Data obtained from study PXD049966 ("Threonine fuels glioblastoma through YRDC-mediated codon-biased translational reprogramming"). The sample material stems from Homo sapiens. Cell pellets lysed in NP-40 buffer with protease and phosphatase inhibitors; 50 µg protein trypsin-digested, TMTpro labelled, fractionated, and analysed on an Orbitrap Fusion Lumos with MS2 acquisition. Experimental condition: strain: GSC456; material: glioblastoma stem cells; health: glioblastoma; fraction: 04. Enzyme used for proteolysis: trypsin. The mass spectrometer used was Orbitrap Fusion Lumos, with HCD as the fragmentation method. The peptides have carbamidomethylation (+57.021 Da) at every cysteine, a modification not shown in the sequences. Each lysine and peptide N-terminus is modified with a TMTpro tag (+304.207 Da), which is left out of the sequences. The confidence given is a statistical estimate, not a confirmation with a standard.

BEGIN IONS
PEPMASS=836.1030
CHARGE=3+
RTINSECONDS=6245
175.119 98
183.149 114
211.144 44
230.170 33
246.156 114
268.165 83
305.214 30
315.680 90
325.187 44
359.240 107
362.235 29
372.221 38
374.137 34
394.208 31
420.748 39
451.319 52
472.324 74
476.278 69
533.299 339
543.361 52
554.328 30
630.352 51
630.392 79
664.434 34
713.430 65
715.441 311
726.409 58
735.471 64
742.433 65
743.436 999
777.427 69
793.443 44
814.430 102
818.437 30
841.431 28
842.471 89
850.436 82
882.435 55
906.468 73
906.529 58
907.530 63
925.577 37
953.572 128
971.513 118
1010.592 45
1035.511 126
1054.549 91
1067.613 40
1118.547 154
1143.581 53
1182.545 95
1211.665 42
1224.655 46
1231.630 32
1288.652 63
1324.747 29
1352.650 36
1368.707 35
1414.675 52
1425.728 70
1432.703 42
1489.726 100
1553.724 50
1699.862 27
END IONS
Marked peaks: 175.119 is y1, 246.156 is y2, 359.240 is y3, 472.324 is y4, 543.361 is y5, 630.392 is y6, 777.427 is y7, 906.468 is y8, 1035.511 is y9, 1182.545 is y10, 1352.650 is y12, 1553.724 is y15, 882.435 is y17^2, 362.235 is b1, 476.278 is b2, 533.299 is b3, 630.352 is b4, 743.436 is b5, 953.572 is b7, 1010.592 is b8, 1067.613 is b9, 1211.665 is b11, 1324.747 is b12, 713.430 is y7-CH4SO, 842.471 is y8-CH4SO, 971.513 is y9-CH4SO, 1118.547 is y10-CH4SO, 1231.630 is y11-CH4SO, 1288.652 is y12-CH4SO, 1432.703 is y14-CH4SO, 1489.726 is y15-CH4SO, 1699.862 is y17-CH4SO, 850.436 is y17-CH4SO^2, 726.409 is b5-NH3, 715.441 is a5, 925.577 is a7, 183.149 is internal PL-CO, 211.144 is internal PL, 268.165 is internal GPL, 325.187 is internal PLGG, 305.214 is tag ion
Likeliest peptide: GNGPLPLGGSGLM[Oxidation]EEM[Oxidation]SALLAR
Confidence in the match: very high, 99%
Could also be: none in contention
Molecular formula: C100[13C]7H181N27[15N]2O35S2
Calculated monoisotopic mass: 2505.2892 Da
Mass error: -0.8 ppm
Explained intensity: 78%
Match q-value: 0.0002
Protein: Protein enabled homolog (ENAH, Q8N8S7)
Location: 433-454
Organism: Homo sapiens
Neutral mass: 2505.287 Da
Stretches of unproven order: P6-L7